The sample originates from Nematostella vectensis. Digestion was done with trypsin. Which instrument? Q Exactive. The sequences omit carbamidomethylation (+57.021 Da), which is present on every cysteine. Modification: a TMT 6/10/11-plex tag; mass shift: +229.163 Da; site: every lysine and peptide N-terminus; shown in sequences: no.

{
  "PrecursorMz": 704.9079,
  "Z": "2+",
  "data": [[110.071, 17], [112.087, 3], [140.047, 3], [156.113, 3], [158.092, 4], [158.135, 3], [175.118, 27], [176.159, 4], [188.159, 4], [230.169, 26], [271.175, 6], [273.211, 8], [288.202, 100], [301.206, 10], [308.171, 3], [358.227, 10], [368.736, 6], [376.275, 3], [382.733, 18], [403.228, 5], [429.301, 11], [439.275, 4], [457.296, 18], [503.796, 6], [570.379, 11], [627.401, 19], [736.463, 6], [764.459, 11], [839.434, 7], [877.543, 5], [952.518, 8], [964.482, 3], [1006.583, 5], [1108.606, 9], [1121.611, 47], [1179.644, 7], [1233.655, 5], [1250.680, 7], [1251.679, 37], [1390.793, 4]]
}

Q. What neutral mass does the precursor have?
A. Computed: 1407.801 Da. Method: (m/z − 1.00728) × 2.

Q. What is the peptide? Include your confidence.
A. AGVLGHLEDLR
Match probability: 99%

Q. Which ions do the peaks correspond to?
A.
288.202	y2
1121.611	b9
175.118	y1
230.169	tag ion
627.401	b5
457.296	b3
382.733	b6^2
110.071	Imm-H
570.379	b4
764.459	b6
429.301	a3
358.227	b2
301.206	b1
1108.606	y10
952.518	y8
273.211	a1
839.434	y7
736.463	a6
503.796	b8^2
271.175	y2-NH3
1006.583	b8
403.228	y3
877.543	b7
439.275	b7^2
158.092	y1-NH3
112.087	Imm-R-NH3
308.171	int LGH

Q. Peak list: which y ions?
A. y1, y2, y3, y7, y8 and y10.

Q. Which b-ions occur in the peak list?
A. b1, b2, b3, b4, b5, b6, b7, b8 and b9.

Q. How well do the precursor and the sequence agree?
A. From the calculated m/z, 704.9091, an error of -1.7 ppm follows.

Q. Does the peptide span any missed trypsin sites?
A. No missed sites.